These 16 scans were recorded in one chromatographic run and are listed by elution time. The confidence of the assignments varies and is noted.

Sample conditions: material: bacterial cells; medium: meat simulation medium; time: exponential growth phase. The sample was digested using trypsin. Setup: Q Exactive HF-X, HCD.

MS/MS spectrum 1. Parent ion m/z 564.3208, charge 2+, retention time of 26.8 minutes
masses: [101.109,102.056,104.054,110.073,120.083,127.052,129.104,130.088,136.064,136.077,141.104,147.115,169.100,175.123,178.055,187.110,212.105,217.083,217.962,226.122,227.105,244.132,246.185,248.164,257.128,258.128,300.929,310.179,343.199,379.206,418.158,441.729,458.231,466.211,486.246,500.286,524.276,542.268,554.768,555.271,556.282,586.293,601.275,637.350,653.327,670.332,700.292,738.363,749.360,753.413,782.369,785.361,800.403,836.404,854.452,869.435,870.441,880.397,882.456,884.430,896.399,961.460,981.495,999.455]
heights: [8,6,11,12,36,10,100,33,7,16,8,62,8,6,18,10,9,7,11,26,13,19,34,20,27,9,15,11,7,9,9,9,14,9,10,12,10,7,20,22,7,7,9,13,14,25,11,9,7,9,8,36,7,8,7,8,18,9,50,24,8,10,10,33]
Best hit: NTRNPVAEVK
ID confidence: 0.75
Identified fragments:
ion	m/z
K immonium	101.109
E immonium	102.056
y_1-H2O	129.104
y_1-NH3	130.088
y_1	147.115
y_2	246.185
b_8²⁺	441.729
b_4	486.246
b_7	753.413
b_8	882.456
Further peaks fit a co-eluting peptide: KDVDGAYMTK/2 at m/z 564.28, with b_2 244.132, y_2 248.164, b_3 343.199, y_3 379.206, b_4 458.231, y_4 542.268, b_6 586.293, y_6 670.332, b_7 749.360, y_7 785.361, b_8 880.397, y_8 884.430, y_9 999.455

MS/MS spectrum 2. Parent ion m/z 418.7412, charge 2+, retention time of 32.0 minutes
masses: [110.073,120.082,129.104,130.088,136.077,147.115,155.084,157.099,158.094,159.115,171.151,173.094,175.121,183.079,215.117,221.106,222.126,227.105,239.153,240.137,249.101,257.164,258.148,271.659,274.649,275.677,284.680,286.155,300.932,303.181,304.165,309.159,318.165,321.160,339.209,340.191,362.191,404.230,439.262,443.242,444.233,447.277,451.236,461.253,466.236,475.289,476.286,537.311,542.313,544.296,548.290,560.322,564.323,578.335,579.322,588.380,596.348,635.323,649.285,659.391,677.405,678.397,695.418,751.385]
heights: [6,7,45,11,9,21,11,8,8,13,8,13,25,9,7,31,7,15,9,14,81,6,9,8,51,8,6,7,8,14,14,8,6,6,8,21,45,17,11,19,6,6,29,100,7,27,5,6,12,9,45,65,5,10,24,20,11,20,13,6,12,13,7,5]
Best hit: no peptide assigned

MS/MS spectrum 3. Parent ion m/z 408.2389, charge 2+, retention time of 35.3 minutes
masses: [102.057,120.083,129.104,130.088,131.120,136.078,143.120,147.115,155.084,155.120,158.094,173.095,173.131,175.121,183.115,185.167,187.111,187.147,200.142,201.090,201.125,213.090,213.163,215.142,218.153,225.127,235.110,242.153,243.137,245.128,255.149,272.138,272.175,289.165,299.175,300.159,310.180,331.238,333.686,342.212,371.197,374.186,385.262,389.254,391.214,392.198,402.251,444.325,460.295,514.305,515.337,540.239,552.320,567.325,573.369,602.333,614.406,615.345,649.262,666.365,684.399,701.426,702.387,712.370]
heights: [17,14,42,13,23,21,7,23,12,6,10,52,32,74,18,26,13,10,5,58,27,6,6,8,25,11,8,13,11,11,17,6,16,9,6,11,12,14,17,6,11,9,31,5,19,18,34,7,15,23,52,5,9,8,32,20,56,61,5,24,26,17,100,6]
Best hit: ISTELPR
ID confidence: 0.98
Modified residues: none
Formula: C35H62N10O12
Calculated mass: 814.4549 Da
Intensity explained: 28%
Taxon: Carnobacterium maltaromaticum
Identified fragments:
ion	m/z
E immonium	102.057
y_1-NH3	158.094
a_2	173.131
y_1	175.121
b_2-H2O	183.115
b_2	201.125
y_2-NH3	255.149
y_2	272.175
y_5-H2O²⁺	299.175
y_3	385.262
y_4	514.305
y_6	702.387
Further peaks fit a co-eluting peptide: LQEIIAK/2 at m/z 407.76, with y_1 147.115, y_2 218.153, b_2 242.153, y_3 331.238, b_3 371.197, y_4 444.325, y_5 573.369, y_6 701.426

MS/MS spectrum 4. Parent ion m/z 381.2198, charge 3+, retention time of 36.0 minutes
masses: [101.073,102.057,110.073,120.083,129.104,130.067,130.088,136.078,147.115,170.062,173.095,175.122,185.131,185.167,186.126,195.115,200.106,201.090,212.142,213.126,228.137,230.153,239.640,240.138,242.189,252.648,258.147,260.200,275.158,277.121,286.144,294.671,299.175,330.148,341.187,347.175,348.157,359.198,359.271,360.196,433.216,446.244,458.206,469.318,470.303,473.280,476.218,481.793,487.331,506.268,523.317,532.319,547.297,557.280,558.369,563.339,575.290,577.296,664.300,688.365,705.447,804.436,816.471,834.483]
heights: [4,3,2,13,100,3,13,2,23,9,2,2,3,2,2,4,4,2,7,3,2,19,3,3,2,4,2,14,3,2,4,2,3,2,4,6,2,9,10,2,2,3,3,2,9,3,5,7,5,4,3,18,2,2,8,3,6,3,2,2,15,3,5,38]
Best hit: none found

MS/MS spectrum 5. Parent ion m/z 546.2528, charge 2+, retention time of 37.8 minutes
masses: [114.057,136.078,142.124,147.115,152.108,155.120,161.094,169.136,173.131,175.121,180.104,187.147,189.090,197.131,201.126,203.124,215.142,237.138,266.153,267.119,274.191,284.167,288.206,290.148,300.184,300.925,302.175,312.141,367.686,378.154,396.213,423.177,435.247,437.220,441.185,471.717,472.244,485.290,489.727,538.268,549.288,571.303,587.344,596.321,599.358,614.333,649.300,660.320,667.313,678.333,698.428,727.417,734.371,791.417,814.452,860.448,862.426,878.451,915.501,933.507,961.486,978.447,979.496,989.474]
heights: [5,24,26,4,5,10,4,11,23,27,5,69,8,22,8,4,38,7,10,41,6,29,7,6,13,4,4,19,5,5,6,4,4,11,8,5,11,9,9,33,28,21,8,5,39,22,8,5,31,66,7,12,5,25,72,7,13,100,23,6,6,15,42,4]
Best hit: none found

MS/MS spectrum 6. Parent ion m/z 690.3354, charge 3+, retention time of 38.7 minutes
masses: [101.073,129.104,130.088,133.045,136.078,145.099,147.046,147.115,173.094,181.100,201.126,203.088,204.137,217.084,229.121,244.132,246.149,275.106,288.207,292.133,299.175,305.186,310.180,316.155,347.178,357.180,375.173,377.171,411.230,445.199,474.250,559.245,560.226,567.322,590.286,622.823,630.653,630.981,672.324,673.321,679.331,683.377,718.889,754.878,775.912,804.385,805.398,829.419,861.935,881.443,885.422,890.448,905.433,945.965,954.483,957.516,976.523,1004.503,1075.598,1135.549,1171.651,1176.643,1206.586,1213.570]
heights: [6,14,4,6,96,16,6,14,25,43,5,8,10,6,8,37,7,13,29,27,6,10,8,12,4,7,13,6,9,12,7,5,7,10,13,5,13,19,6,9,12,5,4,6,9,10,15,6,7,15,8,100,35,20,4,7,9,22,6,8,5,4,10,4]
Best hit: EGLC[Carbamidomethyl]TTYLQESNEGPSRK
ID confidence: 0.85
Modified residues: carbamidomethylation on C4
Formula: C85H137N25O33S
Calculated mass: 2067.9531 Da
Intensity explained: 20%
Taxon: Carnobacterium maltaromaticum
Identified fragments:
ion	m/z
Q immonium	101.073
y_1-H2O	129.104
y_1-NH3	130.088
C(cam) immonium	133.045
Y immonium	136.078
y_1	147.115
y_11²⁺	622.823
y_13²⁺	754.878
y_14²⁺	805.398
y_15²⁺	885.422
Further peaks fit a co-eluting peptide: YQGGDNAGHTIKFDGVTYK/3 at m/z 691.01, with b_2 292.133, y_2 310.180, y_3 411.230, y_5 567.322, y_7 829.419, y_8 957.516, y_10 1171.651

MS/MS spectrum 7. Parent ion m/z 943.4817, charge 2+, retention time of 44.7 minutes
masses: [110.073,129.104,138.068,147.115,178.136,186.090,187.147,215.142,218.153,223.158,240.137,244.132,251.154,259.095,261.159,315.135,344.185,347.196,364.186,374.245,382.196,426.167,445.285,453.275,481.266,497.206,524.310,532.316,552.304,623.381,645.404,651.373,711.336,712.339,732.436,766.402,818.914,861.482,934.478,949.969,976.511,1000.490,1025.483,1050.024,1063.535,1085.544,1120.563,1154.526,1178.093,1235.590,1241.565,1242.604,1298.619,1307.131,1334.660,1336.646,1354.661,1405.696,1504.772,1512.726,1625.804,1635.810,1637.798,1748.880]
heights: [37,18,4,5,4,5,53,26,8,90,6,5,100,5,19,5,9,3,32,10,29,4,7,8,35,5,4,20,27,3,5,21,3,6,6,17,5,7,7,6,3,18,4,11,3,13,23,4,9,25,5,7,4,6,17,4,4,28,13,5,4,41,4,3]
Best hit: HIAAQTVDGVNEKMMNK
ID confidence: 0.35
Identified fragments:
ion	m/z
H immonium	110.073
y_1-H2O	129.104
y_1	147.115
a_2	223.158
y_2-NH3	244.132
b_2	251.154
y_2	261.159
parent-H2O²⁺	934.478
b_15	1625.804
y_15	1635.810
y_16	1748.880

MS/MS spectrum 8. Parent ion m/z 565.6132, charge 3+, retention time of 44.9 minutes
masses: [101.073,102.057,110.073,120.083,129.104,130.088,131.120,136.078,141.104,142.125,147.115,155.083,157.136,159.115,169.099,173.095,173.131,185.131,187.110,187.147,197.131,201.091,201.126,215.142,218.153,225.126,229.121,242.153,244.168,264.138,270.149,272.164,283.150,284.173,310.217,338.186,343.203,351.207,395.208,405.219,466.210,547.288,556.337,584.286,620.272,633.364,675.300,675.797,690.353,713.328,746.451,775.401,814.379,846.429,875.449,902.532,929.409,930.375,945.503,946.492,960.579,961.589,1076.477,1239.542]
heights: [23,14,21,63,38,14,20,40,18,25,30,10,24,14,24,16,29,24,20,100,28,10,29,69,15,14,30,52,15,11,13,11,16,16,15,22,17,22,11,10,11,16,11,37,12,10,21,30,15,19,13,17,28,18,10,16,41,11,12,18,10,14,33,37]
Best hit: no reliable match

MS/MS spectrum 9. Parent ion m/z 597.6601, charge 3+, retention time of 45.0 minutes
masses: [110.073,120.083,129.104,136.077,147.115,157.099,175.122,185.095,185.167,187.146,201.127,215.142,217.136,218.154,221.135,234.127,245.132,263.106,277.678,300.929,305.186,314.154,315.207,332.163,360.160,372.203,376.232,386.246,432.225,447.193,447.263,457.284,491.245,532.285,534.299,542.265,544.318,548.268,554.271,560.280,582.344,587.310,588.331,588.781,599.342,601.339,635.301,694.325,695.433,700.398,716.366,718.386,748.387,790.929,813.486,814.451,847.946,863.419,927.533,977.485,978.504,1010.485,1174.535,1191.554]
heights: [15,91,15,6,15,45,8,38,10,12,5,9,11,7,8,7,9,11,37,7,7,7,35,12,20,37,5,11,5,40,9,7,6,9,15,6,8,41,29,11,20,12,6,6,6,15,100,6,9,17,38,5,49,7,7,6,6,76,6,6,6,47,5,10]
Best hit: unknown

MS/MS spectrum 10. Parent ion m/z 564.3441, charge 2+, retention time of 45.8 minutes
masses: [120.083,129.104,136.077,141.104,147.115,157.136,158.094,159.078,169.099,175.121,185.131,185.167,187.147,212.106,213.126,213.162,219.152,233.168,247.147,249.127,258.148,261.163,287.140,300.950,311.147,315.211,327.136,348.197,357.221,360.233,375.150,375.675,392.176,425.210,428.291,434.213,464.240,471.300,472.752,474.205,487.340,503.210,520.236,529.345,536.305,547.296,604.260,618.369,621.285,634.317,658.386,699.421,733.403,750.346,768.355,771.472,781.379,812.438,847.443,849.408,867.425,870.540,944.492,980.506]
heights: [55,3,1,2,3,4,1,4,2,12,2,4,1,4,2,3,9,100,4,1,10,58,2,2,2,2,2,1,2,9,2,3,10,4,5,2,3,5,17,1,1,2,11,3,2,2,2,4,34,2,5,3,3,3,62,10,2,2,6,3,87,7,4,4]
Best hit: TGVVIETPALK
ID confidence: 0.90
Modified residues: none
Formula: C51H90N12O16
Calculated mass: 1126.6598 Da
Intensity explained: 8%
Taxon: Carnobacterium maltaromaticum
Identified fragments:
ion	m/z
y_1-H2O	129.104
y_1	147.115
b_2	159.078
b_3	258.148
b_4	357.221
y_4	428.291
y_5	529.345
y_6	658.386
y_7	771.472
y_8	870.540

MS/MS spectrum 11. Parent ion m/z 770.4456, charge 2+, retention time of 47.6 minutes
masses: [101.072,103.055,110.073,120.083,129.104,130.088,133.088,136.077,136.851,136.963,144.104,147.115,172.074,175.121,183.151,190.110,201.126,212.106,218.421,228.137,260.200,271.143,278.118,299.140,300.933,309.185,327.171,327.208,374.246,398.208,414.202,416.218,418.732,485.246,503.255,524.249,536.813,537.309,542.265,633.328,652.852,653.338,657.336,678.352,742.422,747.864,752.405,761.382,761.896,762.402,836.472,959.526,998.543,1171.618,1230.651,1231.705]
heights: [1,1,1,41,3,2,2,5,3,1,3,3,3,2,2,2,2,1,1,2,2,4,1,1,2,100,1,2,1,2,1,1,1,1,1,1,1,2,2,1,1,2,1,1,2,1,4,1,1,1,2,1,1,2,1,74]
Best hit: unknown

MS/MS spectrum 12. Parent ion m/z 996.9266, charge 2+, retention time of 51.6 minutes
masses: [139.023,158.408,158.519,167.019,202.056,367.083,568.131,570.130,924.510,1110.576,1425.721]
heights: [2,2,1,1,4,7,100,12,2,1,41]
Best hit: unknown

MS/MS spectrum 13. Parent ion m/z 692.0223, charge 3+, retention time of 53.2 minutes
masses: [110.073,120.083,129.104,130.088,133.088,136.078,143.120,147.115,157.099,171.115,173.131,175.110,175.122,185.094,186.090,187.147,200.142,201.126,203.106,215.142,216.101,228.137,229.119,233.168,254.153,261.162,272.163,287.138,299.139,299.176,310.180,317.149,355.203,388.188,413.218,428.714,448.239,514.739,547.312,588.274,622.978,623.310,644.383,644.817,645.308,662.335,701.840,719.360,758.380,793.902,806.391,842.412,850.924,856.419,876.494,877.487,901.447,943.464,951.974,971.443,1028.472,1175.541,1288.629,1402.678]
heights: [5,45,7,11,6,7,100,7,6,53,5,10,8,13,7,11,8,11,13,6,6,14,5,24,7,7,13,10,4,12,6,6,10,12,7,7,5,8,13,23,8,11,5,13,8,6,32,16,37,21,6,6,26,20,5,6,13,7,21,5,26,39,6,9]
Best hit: none found

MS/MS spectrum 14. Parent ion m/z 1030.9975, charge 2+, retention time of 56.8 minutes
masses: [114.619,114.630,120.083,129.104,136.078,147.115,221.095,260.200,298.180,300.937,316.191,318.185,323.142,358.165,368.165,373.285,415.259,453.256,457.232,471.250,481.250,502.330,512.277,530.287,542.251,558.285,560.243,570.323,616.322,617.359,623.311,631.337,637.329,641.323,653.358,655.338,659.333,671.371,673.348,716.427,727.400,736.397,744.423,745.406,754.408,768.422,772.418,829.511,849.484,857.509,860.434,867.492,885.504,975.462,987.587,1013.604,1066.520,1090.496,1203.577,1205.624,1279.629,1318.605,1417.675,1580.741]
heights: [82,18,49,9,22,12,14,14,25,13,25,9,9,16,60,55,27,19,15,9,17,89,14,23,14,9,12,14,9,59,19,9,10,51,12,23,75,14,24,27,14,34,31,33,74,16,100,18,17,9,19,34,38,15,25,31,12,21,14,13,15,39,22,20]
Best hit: no peptide assigned

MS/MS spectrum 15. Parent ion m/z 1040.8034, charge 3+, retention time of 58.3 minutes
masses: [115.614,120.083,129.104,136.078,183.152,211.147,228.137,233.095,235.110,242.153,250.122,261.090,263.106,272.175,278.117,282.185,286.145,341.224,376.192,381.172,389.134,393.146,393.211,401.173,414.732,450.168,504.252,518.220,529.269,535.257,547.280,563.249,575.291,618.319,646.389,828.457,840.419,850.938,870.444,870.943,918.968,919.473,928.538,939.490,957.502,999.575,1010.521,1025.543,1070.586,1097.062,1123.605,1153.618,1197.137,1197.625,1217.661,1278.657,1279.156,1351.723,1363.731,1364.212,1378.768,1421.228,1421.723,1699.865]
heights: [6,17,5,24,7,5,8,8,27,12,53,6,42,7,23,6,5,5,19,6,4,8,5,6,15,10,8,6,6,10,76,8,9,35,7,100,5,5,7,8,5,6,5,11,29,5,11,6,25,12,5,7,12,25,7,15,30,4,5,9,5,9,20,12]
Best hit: no reliable match

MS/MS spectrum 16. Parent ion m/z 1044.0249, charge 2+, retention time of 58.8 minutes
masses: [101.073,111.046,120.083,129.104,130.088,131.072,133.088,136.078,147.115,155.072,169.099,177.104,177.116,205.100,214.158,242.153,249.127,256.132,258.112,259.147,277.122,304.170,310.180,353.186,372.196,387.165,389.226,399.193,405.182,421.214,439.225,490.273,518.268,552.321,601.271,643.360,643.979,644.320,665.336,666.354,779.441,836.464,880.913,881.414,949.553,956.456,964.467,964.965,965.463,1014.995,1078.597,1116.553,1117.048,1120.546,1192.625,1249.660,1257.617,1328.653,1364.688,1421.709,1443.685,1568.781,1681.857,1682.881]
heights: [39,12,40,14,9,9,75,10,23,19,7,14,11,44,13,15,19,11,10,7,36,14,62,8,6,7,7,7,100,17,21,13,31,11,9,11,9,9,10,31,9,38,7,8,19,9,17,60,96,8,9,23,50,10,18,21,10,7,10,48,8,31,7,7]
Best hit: not identified